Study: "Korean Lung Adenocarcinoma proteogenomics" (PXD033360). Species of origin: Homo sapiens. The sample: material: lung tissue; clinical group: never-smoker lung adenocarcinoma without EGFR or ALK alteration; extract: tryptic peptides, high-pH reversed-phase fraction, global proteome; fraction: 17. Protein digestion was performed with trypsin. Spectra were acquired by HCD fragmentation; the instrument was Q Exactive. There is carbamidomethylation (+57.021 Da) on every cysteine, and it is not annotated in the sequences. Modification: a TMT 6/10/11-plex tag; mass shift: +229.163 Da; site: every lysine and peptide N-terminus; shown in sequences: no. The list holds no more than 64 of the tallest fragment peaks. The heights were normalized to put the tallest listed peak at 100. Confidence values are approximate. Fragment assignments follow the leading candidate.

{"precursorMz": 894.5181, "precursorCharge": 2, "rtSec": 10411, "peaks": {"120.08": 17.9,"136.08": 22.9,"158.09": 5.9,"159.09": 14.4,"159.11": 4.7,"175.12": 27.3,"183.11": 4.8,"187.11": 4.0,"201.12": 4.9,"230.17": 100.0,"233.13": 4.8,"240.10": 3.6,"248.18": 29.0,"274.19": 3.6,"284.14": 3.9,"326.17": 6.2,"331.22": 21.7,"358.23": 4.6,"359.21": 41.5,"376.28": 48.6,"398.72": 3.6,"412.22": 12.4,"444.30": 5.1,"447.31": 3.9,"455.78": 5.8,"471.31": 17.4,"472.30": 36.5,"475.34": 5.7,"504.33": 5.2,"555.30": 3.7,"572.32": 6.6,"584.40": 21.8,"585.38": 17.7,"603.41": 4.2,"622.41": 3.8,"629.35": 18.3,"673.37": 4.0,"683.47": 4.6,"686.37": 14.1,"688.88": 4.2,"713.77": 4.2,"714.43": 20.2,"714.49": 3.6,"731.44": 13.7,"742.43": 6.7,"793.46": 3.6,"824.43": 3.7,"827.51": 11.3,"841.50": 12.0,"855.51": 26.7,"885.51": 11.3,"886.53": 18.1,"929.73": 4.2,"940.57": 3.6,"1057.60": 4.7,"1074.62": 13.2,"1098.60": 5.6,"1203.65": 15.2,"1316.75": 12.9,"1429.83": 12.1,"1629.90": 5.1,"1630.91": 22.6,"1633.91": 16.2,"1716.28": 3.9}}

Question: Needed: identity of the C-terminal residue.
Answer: The residue is arginine (R).

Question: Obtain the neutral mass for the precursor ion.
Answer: 1787.022 Da, i.e. (m/z − 1.00728) × 2.

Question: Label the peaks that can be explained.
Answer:
y1	175.12
y2	274.19
y7	731.44
y10	1074.62
y11	1203.65
y12	1316.75
y13	1429.83
b1	359.21
b2	472.30
b3	585.38
b4	714.43
b5	827.51
b7	1057.60
y1-NH3	158.09
a1	331.22
a2	444.30
prec-H2O++	885.51
cleaved tag	230.17

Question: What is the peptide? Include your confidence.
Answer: {"ELIELTEASLVSVR": "very high"}

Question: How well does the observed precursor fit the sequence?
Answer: Compared with the calculated m/z (894.5194), the error amounts to -1.5 ppm.

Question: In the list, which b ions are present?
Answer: b1, b2, b3, b4, b5 and b7.

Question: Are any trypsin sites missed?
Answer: Missed cleavages: none.